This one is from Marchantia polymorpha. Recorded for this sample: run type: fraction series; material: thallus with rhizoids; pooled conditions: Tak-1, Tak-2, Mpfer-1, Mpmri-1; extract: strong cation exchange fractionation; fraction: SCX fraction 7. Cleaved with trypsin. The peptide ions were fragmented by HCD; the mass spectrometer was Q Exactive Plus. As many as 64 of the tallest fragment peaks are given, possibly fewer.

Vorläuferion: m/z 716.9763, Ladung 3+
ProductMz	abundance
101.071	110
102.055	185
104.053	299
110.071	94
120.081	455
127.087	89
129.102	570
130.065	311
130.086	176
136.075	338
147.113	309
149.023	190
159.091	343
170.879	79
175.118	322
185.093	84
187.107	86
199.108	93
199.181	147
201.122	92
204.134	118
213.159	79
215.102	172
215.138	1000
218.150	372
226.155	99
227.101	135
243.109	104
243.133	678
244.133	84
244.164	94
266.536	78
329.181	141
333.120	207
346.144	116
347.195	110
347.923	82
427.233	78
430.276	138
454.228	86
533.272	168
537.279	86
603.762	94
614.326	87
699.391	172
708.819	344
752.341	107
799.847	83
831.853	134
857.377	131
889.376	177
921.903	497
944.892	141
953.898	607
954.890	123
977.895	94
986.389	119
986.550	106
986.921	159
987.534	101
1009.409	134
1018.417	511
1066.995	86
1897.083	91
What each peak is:
y1 +K 147.113
y2 +A 218.150
y3 +E 347.195
y4 +W 533.272
y13++ 831.853
y14++ +D 889.376
y15++ +E 953.898
y16++ +E 1018.417
b2 +IE 243.133
y1-H2O 129.102
y1-NH3 130.086
y2-NH3 201.122
y3-H2O 329.181
y14-CH4SO++ 857.377
y15-CH4SO++ 921.903
y15-H2O++ 944.892
y16-H2O++ 1009.409
a2 215.138
int M(ox)NA 333.120
E immonium 102.055
M immonium 104.053
F immonium 120.081
Y immonium 136.075
W immonium 159.091
Ranking:
#1 IEEDTDRDYFM(ox)NAWEAK (99%)
PTMs: oxidation on M11 | Precursor error: -1.6 ppm | Matched intensity: 61% | Measured neutral mass: 2147.907 Da | Order taken from the database: T5-A13